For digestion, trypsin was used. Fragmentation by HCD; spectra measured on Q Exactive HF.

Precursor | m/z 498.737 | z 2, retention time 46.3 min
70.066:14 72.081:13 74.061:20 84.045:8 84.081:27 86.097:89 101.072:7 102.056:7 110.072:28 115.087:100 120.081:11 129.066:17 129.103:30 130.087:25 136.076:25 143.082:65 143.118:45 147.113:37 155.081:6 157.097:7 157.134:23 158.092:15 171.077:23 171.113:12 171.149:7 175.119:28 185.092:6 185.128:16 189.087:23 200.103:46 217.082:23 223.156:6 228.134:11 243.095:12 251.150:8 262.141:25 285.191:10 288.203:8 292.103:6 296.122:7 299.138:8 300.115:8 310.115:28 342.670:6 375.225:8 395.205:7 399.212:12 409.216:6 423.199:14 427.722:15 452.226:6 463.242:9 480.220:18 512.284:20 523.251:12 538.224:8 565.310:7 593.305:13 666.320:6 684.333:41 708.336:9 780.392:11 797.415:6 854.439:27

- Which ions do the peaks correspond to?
  147.11,y1 +K
262.14,y2 +D
409.22,y3 +F
523.25,y4 +N
780.39,y7 +SGI
217.08,b2 +TD
129.10,y1-H2O
130.09,y1-NH3
74.06,a1
189.09,a2
84.08,Imm-K-NH3
86.10,Imm-L/I
120.08,Imm-F

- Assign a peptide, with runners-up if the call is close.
  - TDSGINFDK - 0.99

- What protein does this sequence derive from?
  RNA helicase (vbh-1, Q65XX1, Caenorhabditis elegans), residues 113 to 121.

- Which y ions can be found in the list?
  y1, y2, y3, y4 and y7.

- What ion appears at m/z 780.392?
  At m/z 780.392 the ion is y7, which denotes the last 7 residues (SGINFDK), charge 1+.